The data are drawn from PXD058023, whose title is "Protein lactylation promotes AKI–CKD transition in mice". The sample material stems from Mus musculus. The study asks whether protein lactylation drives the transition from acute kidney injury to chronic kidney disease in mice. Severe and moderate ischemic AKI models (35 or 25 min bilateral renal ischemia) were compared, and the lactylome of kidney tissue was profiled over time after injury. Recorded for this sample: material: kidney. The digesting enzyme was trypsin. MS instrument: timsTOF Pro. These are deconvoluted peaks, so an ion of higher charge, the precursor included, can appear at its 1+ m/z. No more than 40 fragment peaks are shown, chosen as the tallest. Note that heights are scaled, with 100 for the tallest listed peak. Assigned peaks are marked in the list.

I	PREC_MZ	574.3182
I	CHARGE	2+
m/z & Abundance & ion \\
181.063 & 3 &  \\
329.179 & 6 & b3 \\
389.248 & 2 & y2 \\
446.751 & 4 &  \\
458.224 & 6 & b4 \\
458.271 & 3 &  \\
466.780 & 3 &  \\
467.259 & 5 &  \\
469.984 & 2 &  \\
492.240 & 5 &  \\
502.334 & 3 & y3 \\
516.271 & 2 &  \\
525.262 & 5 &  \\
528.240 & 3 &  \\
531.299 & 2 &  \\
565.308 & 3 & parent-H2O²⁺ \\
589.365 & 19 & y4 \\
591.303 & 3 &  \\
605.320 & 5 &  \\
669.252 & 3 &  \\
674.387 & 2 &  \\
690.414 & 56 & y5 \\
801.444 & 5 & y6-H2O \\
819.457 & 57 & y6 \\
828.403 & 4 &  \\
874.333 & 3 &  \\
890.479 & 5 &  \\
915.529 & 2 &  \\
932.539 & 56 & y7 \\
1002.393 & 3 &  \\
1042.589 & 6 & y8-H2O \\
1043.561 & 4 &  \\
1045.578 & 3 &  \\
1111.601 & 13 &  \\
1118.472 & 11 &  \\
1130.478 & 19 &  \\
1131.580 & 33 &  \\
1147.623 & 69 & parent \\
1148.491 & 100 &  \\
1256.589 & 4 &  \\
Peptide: SQLETSLK(hib)R
P(correct): 90%
Modifications: hydroxyisobutyrylation on K8 | Formula: C48H86N14O18 | Calculated mass: 1146.6245 Da | Precursor error: -2.3 ppm | Cleavages seen: 6 of 8 | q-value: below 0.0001 | Protein match: Aflatoxin B1 aldehyde reductase member 2 (Akr7a2, Q8CG76) | Protein positions: 129-137 | Precursor neutral mass: 1146.622 Da